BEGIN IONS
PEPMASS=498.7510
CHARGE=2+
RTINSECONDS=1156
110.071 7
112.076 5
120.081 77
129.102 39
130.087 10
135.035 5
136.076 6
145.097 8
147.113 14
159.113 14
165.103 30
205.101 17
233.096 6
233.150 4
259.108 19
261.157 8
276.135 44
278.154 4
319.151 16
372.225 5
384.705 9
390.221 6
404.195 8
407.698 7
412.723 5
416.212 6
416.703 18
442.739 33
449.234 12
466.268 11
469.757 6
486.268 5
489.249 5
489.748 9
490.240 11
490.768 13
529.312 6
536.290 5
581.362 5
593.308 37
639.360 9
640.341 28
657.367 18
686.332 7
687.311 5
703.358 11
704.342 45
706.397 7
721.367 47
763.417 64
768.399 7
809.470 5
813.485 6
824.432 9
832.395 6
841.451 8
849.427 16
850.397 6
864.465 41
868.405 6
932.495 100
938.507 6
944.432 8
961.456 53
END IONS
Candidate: FQQGM[Oxidation]KNK
Conf.: 99%
Modified residues: oxidation on M5; Precursor error: +1.6 ppm; Matched intensity: 42%; Cleavages seen: 6 of 7; Measured neutral mass: 995.487 Da; Residues whose order the peaks leave open: M5-K6
Ions assigned: 147.11 (y1) | 261.16 (y2) | 536.29 (y4) | 593.31 (y5) | 721.37 (y6) | 849.43 (y7) | 276.14 (b2) | 404.20 (b3) | 850.40 (b7) | 129.10 (y1-H2O) | 130.09 (y1-NH3) | 372.23 (y3-NH3) | 529.31 (y5-CH4SO) | 657.37 (y6-CH4SO) | 704.34 (y6-NH3) | 832.40 (y7-NH3) | 416.70 (y7-NH3^2+) | 259.11 (b2-NH3) | 489.75 (precursor-H2O^2+) | 490.24 (precursor-NH3^2+) | 120.08 (immonium F)

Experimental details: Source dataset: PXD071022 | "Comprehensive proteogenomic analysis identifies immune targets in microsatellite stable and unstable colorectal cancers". Sample: Homo sapiens. Experimental condition: material: primary tumor tissue (colon); clinical group: colorectal adenocarcinoma; extract: HLA class I peptides (W6/32 immunoprecipitation). Note that the peptides were measured with no protease digestion. The spectra were recorded on Orbitrap Ascend.